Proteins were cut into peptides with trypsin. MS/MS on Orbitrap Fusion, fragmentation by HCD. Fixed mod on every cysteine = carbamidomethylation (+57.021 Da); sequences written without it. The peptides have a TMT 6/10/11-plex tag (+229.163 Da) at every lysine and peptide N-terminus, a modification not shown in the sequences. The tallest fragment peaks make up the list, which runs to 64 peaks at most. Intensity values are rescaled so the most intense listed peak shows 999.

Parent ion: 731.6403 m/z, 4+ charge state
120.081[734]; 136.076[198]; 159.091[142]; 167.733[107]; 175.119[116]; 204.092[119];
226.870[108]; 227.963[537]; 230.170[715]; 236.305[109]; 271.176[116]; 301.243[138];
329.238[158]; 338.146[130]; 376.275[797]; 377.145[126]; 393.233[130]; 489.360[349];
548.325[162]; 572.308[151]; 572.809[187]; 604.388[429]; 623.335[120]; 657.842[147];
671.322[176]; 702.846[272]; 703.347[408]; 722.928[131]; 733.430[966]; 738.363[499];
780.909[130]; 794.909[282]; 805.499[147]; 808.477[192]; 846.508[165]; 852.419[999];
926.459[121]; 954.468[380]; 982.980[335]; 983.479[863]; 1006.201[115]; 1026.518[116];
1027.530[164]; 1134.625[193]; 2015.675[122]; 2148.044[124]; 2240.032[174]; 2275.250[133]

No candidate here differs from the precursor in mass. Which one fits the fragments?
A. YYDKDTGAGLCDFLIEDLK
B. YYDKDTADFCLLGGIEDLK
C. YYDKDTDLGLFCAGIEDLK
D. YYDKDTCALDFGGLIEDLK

D, that is, YYDKDTCALDFGGLIEDLK. Matched b and y ions by option: 9 for A, 8 for B, 8 for C and 14 for D.

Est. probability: 0.99
Peak identities: 120.081 (imm. F); 136.076 (imm. Y); 230.170 (intact tag); 376.275 (y1); 377.145 (internal DFGG); 393.233 (b1); 489.360 (y2); 572.308 (b5(2+)); 572.809 (b5(2+) M+1); 604.388 (y3); 671.322 (b3); 702.846 (b7(2+)); 703.347 (b7(2+) M+1); 733.430 (y4); 738.363 (b8(2+)); 794.909 (b9(2+)); 846.508 (y5); 852.419 (b10(2+)); 954.468 (b12(2+)); 982.980 (b13(2+))